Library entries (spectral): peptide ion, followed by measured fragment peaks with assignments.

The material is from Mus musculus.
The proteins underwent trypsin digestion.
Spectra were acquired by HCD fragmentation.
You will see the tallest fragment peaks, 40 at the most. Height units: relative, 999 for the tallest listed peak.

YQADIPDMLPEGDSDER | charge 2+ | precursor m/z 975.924
136.076   114 "Y immonium"
151.171   33
175.119   15 "y1"
181.097   75
203.103   54
245.077   11 "internal DE"
275.102   38 "b2-17"
292.129   242 "b2"
300.155   32 "internal ADI"
303.301   126
304.162   94 "y2"
315.129   33 "internal QAD"
344.127   18 "internal PDM"
360.191   12
363.166   36 "b3"
383.191   17
411.188   13
428.213   13 "internal QADI"
457.211   11 "internal IPDM"
461.166   12 "b4-17"
478.193   206 "b4"
506.220   58 "y4"
520.239   14
546.253   13
563.282   73 "a5"
591.276   44 "b5"
678.268   44 "y6"
680.788   17 "y12(2+)"
904.365   320 "y8"
934.398   29 "b8"
955.155   16
1017.445   69 "y9"
1148.486   115 "y10"
1263.516   31 "y11"
1342.564   11 "y12-18"
1360.570   999 "y12"
1473.653   72 "y13"
1581.876   13
1588.675   47 "y14"
1659.717   90 "y15"
ID confidence: high

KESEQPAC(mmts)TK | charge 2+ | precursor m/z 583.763
147.113   256 "y1"
178.230   117
240.134   276 "b2-18"
248.161   259 "y2"
258.145   129 "b2"
279.134   180
324.156   128
397.157   178 "y3"
438.200   222
455.251   204
456.208   403 "b4-18"
486.293   232
487.252   114
517.704   148
519.275   139
526.214   162
526.716   179
527.217   263
532.770   145
535.219   297
561.297   413
561.632   210
561.965   187
565.247   790 "y5"
565.331   235
566.292   227
568.649   113
568.984   109
574.756   159 "precursor-18(2+)"
575.250   600 "precursor-17(2+)"
602.278   173 "b5"
652.338   134
662.322   134
735.371   146
841.443   227
908.376   124
909.380   999 "y8"
919.366   195 "b8"
1020.409   207 "b9"
1038.423   701 "y9"
ID confidence: high